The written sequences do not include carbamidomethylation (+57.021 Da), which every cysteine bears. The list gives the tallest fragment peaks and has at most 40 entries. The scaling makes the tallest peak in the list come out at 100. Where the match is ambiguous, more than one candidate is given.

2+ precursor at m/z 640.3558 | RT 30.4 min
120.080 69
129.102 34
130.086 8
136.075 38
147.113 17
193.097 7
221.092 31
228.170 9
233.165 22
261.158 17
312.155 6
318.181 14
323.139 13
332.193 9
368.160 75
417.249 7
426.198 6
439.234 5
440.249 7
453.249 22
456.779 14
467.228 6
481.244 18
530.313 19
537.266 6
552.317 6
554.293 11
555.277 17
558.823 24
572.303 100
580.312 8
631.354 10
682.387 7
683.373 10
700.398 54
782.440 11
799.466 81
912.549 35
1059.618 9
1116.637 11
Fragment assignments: y(1) 147.113 | y(2) 261.158 | y(3) 332.193 | y(5) 572.303 | y(6) 700.398 | y(7) 799.466 | y(8) 912.549 | y(8)++ 456.779 | y(9) 1059.618 | y(9)++ 530.313 | y(10) 1116.637 | y(10)++ 558.823 | b(2) 221.092 | b(3) 368.160 | b(4) 481.244 | b(5) 580.312 | y(1)-H2O 129.102 | y(1)-NH3 130.086 | y(5)-H2O 554.293 | y(5)-NH3 555.277 | y(6)-H2O 682.387 | y(6)-NH3 683.373 | y(7)-NH3 782.440 | a(2) 193.097 | a(4) 453.249 | a(5) 552.317 | precursor-H2O++ 631.354 | internal VK 228.170 | internal PE[Methyl]A 312.155 | internal GFI 318.181 | internal GFIV 417.249 | internal PE[Methyl]AN 426.198 | internal KPE[Methyl]A 440.249 | immonium F 120.080 | immonium Y 136.075
Rank 1: YGFIVKPE[Methyl]ANK
How sure: good
Elemental formula: C61H94N14O16
Monoisotopic mass: 1278.6972 Da
Share of listed intensity explained: 94%
Bonds covered: 9 of 10
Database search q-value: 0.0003
Protein's organism: Prevotella intermedia
Measured neutral mass: 1278.697 Da
Stretches of unproven order: P7-E8

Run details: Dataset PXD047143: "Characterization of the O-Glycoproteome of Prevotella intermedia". The sample comes from Prevotella intermedia ATCC 25611 = DSM 20706. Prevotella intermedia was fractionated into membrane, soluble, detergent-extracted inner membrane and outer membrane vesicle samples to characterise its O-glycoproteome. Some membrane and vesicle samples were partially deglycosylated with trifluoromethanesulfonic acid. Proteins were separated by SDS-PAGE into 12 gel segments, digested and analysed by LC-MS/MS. The digest was prepared with trypsin. Instrument used: Orbitrap Fusion Lumos.